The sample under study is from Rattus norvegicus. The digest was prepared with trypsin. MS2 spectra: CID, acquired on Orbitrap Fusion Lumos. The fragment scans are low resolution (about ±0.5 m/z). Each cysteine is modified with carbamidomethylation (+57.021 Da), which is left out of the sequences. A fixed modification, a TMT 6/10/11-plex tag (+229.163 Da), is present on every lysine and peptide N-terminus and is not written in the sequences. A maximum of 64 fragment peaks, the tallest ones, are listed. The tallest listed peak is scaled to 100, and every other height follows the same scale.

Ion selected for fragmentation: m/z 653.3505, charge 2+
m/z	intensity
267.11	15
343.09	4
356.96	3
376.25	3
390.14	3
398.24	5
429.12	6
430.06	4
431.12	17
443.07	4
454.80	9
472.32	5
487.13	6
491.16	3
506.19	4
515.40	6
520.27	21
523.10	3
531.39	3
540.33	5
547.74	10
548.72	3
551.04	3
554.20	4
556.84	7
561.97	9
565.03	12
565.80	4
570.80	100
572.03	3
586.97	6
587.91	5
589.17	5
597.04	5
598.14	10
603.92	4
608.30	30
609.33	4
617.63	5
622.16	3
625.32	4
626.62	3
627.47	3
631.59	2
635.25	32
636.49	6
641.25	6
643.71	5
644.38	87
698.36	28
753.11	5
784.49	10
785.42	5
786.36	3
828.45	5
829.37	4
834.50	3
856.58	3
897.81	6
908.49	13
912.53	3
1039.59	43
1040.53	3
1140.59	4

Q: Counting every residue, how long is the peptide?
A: The peptide has 9 residues.

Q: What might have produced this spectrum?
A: ELPEPLMTF
Estimated probability: 98%
Runners-up: none

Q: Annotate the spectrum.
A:
267.11  y2+
398.24  y3+
472.32  b2+
608.30  y5+
609.33  y5+ isotope
644.38  parent-H2O++
698.36  b4+
834.50  y7+
908.49  b6+
1039.59  b7+
1040.53  b7+ isotope
1140.59  b8+

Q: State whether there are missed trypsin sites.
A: Missed cleavages: none.

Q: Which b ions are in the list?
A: b2, b4, b6, b7 and b8.

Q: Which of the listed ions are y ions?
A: y2, y3, y5 and y7.

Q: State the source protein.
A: Rho GTPase-activating protein 17 (Arhgap17, Q99N37), residues 330 to 338 (shared; other genes: 2).